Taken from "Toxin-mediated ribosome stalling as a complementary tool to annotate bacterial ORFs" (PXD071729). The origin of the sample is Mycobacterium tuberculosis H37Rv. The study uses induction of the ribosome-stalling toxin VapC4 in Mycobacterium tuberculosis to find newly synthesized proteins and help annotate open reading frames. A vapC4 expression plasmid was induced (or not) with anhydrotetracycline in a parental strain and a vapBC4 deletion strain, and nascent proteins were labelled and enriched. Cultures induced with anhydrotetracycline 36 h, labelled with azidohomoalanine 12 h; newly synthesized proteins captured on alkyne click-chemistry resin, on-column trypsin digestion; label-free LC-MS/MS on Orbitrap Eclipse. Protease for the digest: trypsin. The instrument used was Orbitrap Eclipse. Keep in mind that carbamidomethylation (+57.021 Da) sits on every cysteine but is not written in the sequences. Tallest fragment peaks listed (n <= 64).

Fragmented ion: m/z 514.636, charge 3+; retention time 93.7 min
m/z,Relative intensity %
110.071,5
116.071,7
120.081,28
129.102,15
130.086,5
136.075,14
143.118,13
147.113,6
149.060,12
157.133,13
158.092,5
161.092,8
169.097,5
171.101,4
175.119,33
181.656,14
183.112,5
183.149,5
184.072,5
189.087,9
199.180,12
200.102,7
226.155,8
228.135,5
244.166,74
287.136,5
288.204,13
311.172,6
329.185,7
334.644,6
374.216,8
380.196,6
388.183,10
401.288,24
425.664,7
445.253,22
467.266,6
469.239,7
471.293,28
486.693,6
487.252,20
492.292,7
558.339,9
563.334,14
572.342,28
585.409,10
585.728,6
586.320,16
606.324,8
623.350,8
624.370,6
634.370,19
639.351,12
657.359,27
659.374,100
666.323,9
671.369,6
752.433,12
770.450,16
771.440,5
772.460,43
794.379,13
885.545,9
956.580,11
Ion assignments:
- y1-18, 129.10
- y1-17, 130.09
- y1, 147.11
- a2, 161.09
- b2, 189.09
- int. AQ, 200.10
- y2-18, 226.16
- int. QV, 228.14
- y2, 244.17
- int. SAQ, 287.14
- int. TGGL, 329.19
- b4, 388.18
- b5-18, 469.24
- y5, 471.29
- b5, 487.25
- y6, 572.34
- b6, 586.32
- b7-18, 639.35
- b7, 657.36
- y7, 659.37
- b8-18, 752.43
- b8, 770.45
- y8, 772.46
- y9, 885.55
- y10, 956.58
Candidate sequences:
1) TSAQVVALISTGGLPK	99%
Chemical formula: C68H120N18O22
Theoretical neutral mass: 1540.8825 Da
Bond coverage: 11 of 15
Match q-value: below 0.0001
Source protein: Cyclic pyranopterin monophosphate synthase 2 (moaC2, P9WJR7)
Residues: 47-62
Precursor neutral mass: 1540.886 Da
Probably co-isolated: ERPPADQLAAFLGR (3+), giving y1 175.12, y4 492.29, y5 563.33, y6 634.37, b6 666.32, b7 794.38